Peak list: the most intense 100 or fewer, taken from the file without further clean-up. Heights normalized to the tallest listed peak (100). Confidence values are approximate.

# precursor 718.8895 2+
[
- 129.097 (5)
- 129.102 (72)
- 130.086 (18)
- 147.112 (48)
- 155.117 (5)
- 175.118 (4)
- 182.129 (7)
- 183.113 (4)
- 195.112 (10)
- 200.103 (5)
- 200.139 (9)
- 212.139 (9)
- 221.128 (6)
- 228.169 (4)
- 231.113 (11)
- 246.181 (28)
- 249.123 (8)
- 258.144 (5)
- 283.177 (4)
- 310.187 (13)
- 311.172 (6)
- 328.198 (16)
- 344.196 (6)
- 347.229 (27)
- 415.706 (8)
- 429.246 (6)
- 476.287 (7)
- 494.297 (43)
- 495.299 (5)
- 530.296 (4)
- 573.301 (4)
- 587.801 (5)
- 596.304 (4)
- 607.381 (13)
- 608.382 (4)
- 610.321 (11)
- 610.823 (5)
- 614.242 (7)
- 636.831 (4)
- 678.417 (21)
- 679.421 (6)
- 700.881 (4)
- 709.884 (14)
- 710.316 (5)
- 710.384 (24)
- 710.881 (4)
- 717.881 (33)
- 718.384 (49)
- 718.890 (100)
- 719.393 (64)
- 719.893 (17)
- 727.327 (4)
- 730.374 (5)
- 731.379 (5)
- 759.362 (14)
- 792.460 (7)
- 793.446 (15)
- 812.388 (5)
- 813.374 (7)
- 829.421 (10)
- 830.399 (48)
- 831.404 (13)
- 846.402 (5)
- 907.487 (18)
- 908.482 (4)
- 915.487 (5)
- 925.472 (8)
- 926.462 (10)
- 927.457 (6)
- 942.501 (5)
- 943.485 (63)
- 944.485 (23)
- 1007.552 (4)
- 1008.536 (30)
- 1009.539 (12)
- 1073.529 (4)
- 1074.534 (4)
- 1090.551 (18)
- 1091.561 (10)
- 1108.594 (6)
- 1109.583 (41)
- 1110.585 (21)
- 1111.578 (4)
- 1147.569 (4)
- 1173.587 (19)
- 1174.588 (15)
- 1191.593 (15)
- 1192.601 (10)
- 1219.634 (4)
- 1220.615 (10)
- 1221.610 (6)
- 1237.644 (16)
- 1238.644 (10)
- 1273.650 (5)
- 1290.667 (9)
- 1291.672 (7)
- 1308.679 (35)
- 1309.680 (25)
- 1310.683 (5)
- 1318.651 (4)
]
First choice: KAQTTNN[Deamidated]AIFTVK
Est. probability: 0.85
Other candidates: KAQTTN[Deamidated]NAIFTVK 0.15
The fragments leave the site open.
Theoretical neutral mass: 1435.7671 Da
Precursor mass error: -1.8 ppm
Backbone bonds with an ion: 12 of 12
Species: Flavobacterium johnsoniae
Order not fixed by the main ion series: none
Identified fragments, taking the likeliest candidate: 718.890 precursor(2+), 129.102 y1-H2O, 719.393 precursor(2+) isotope, 943.485 b9, 830.399 b8, 147.112 y1, 494.297 y4, 1109.583 y10, 1308.679 y12, 1008.536 y9, 246.181 y2, 347.229 y3, 1309.680 y12 isotope, 710.384 precursor-NH3(2+), 944.485 b9 isotope, 1110.585 y10 isotope, 678.417 y6, 1173.587 b11-H2O, 130.086 y1-NH3, 1090.551 b10, 907.487 y8, 719.893 precursor(2+) 2nd isotope, 328.198 b3, 1237.644 y11, 793.446 y7, 1174.588 b11-H2O isotope, 1191.593 b11, 759.362 b7, 709.884 precursor-H2O(2+), 831.404 b8 isotope, 607.381 y5, 310.187 b3-H2O, 1009.539 y9 isotope, 231.113 FT-H2O internal, 610.321 y11-H2O(2+), 1220.615 y11-NH3, 926.462 b9-NH3, 1091.561 b10 isotope, 1238.644 y11 isotope, 1192.601 b11 isotope, 200.139 b2, 1290.667 b12, 249.123 FT internal, 415.706 b8(2+), 925.472 b9-H2O, 182.129 b2-H2O, 476.287 y4-H2O, 813.374 b8-NH3, 1291.672 b12 isotope, 679.421 y6 isotope, 221.128 FT-CO internal, 1221.610 y11-NH3 isotope, 311.172 b3-NH3, 429.246 b4, 1273.650 b12-NH3, 495.299 y4 isotope, 915.487 a9, 610.823 y11-H2O(2+) isotope, 1310.683 y12 2nd isotope, 812.388 b8-H2O, 200.103 AQ internal, 908.482 y8 isotope, 530.296 b5, 228.169 y2-H2O, 183.113 b2-NH3, 596.304 b11(2+), 1073.529 b10-NH3, 636.831 b12-H2O(2+), 608.382 y5 isotope, 1219.634 y11-H2O, 1074.534 b10-NH3 isotope, 710.881 precursor-NH3(2+) isotope

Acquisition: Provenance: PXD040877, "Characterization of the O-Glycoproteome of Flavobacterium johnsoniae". This one is from Flavobacterium johnsoniae UW101. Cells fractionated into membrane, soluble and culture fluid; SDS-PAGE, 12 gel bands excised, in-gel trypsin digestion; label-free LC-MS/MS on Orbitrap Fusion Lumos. The proteins underwent trypsin digestion. Recorded on Orbitrap Fusion Lumos.